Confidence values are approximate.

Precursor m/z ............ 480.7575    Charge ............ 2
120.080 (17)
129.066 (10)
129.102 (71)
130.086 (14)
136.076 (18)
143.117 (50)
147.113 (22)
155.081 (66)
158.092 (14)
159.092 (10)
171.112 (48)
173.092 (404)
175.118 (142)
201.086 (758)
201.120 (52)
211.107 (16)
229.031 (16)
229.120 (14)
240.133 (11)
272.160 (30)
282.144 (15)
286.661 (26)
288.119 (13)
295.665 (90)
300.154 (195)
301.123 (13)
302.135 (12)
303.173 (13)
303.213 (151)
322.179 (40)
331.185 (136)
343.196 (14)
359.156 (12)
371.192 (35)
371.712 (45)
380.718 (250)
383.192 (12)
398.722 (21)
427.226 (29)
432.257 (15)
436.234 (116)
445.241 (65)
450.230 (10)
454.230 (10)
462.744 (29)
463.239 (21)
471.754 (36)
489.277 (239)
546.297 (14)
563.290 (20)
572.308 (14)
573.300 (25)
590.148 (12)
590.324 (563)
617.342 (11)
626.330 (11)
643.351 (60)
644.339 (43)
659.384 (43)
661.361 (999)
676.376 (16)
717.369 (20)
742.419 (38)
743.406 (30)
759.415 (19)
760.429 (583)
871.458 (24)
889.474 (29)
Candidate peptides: {"AEVATGEKR": "99%"}
Chemical formula: C39H69N13O15
Calculated monoisotopic mass: 959.5036 Da
Explained intensity: 89%
Bond coverage: 8 of 8
Species: Homo sapiens
Assigned peaks: y1 (175.118), y2 (303.213), y3 (432.257), y4 (489.277), y5 (590.324), y5(2+) (295.665), y6 (661.361), y6(2+) (331.185), y7 (760.429), y7(2+) (380.718), y8 (889.474), y8(2+) (445.241), b2 (201.086), b3 (300.154), b4 (371.192), y1-NH3 (158.092), y5-H2O (572.308), y5-NH3 (573.300), y5-H2O(2+) (286.661), y6-H2O (643.351), y6-NH3 (644.339), y6-H2O(2+) (322.179), y7-H2O (742.419), y7-NH3 (743.406), y7-H2O(2+) (371.712), y8-H2O (871.458), y8-H2O(2+) (436.234), b3-H2O (282.144), b5-H2O (454.230), a2 (173.092), a3 (272.160), a4 (343.196), precursor-H2O(2+) (471.754), int(VA-CO) (143.117), int(VA) (171.112), int(EV-H2O) (211.107), int(EV) (229.120), int(TGE) (288.119), int(ATGE) (359.156)

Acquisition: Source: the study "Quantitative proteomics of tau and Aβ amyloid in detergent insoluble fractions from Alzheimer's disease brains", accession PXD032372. Sample species: Homo sapiens. The sample: material: frontal cortex; clinical group: Alzheimer's disease. The digestion used trypsin. These are HCD spectra acquired on Orbitrap Eclipse.